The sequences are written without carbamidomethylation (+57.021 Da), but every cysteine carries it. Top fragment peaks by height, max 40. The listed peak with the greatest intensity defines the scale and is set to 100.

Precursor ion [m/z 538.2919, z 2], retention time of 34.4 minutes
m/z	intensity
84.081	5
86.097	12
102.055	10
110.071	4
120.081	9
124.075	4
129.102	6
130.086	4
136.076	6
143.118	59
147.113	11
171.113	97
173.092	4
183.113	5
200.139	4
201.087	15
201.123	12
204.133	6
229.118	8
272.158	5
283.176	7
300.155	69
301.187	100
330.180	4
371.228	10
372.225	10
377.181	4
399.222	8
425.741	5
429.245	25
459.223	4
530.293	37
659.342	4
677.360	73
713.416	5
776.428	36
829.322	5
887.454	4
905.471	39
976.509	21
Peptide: VAEVFTGAPGK
Match probability: 99%
Elemental formula: C49H78N12O15 | From protein: ATP synthase subunit beta (atpD, P26527) | Residues the ladder does not order: none
Peak labels:
mz,ion
84.081,Imm-K-NH3
102.055,Imm-E
120.081,Imm-F
129.102,y1-H2O
130.086,y1-NH3
143.118,a2
147.113,y1
171.113,b2
173.092,int AE-CO
201.087,int AE
201.123,int EV-CO
204.133,y2
229.118,int EV
272.158,a3
283.176,y3-H2O
300.155,b3
301.187,y3
330.180,y7-H2O++
371.228,a4
372.225,y4
377.181,int FTGA
399.222,b4
429.245,y5
530.293,y6
677.360,y7
776.428,y8
887.454,y9-H2O
905.471,y9
976.509,y10

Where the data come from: Sample from Synechocystis sp. PCC 6803 substr. GT-S. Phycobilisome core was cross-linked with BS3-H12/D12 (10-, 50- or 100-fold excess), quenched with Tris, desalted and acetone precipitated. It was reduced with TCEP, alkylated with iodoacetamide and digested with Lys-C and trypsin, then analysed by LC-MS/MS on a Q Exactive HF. Proteolytic enzyme: trypsin. Data acquired on Q Exactive HF.